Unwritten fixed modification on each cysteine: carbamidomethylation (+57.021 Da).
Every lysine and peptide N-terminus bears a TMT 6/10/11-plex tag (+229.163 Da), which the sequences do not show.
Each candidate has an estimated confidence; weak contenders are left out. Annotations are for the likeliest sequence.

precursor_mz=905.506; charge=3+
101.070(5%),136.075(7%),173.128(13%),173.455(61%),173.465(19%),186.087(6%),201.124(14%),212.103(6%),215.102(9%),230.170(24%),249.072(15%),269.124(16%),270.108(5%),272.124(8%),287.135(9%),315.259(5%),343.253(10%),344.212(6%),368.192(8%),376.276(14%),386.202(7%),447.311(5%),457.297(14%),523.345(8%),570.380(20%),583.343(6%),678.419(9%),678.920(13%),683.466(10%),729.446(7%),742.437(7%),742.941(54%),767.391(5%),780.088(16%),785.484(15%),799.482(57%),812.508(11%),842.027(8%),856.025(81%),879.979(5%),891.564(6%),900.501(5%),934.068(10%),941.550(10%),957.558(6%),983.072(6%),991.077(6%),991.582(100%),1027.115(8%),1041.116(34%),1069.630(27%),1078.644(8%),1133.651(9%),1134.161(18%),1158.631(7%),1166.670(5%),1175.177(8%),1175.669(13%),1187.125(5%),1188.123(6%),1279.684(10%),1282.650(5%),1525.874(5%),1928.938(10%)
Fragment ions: 249.072 (y2), 344.212 (b1), 457.297 (b2), 570.380 (b3), 683.466 (b4), 812.508 (b5), 941.550 (b6), 678.419 (b8++), 742.941 (b9++), 799.482 (b10++), 856.025 (b11++), 934.068 (b13++), 991.582 (b14++), 1041.116 (b15++), 1069.630 (b16++), 1133.651 (b17++), 983.072 (b14-NH3++), 1175.177 (b18-H2O++), 1175.669 (b18-NH3++), 173.128 (TV-CO internal), 186.087 (GQ internal), 201.124 (TV internal), 215.102 (DV internal), 269.124 (GQT-H2O internal), 272.124 (VGD internal), 287.135 (GQT internal), 386.202 (VGQT internal), 101.070 (Imm-Q), 230.170 (tag ion), 678.920 (b8++ isotope), 1134.161 (b17++ isotope)
Best candidate: NIILEEGKEILVGDVGQTVDD
Match probability: 0.90
PTMs: only the fixed ones | Share of listed intensity explained: 67% | Cleavages seen: 16 of 20 | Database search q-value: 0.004 | Source protein: Cofilin-1 (CFL1, P23528) | Residues: 46-66 | Protein's organism: Homo sapiens | Neutral mass: 2713.496 Da | Peptide ends: one end was not made by the enzyme | Order taken from the database: G7-K8, V12-G13, T18-V19

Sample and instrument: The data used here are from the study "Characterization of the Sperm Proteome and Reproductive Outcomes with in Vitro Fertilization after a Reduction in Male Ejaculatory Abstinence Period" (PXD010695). Sampled organism(s): Homo sapiens. Sample details: material: sperm from semen; clinical group: normal. Digestion enzyme: trypsin. Precursors were fragmented using HCD; instrument: Orbitrap Fusion.